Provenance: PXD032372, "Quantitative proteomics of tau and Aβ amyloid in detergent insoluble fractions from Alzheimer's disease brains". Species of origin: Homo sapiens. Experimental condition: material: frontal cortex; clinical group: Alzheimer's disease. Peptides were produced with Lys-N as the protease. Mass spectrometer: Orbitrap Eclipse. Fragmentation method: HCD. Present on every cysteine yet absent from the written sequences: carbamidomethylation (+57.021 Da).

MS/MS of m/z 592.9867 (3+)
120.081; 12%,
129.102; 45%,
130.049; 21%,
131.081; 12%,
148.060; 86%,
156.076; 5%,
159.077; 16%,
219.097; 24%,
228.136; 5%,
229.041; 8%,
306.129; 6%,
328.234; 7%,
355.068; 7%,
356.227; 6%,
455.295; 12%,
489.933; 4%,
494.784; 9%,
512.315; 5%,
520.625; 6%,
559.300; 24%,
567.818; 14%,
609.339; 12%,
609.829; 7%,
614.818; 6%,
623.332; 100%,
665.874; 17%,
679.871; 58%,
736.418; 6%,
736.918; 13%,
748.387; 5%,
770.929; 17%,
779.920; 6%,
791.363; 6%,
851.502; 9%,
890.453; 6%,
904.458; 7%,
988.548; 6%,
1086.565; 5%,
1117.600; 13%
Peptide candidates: {"KAGVVGPELHEQLLSAE": 0.99}
Modified residues: none; Chemical formula: C78H129N21O26; Theoretical neutral mass: 1775.9418 Da; Precursor error: -2.0 ppm; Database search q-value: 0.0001; Precursor neutral mass: 1775.938 Da; Order taken from the database: K1-V4, P7-L9
Interpreted peaks:
120.081; 12% = b(3)-H2O++,
129.102; 45% = ?,
130.049; 21% = y(1)-H2O,
131.081; 12% = int. SA-CO,
148.060; 86% = y(1),
156.076; 5% = ?,
159.077; 16% = int. SA,
219.097; 24% = y(2),
228.136; 5% = ?,
229.041; 8% = ?,
306.129; 6% = y(3),
328.234; 7% = a(4),
355.068; 7% = ?,
356.227; 6% = b(4),
455.295; 12% = b(5),
489.933; 4% = ?,
494.784; 9% = b(10)++,
512.315; 5% = b(6),
520.625; 6% = ?,
559.300; 24% = b(11)++,
567.818; 14% = ?,
609.339; 12% = ?,
609.829; 7% = ?,
614.818; 6% = b(12)-NH3++,
623.332; 100% = b(12)++,
665.874; 17% = ?,
679.871; 58% = b(13)++,
736.418; 6% = b(14)++,
736.918; 13% = ?,
748.387; 5% = ?,
770.929; 17% = b(15)-H2O++,
779.920; 6% = b(15)++,
791.363; 6% = ?,
851.502; 9% = b(9),
890.453; 6% = ?,
904.458; 7% = ?,
988.548; 6% = b(10),
1086.565; 5% = ?,
1117.600; 13% = b(11)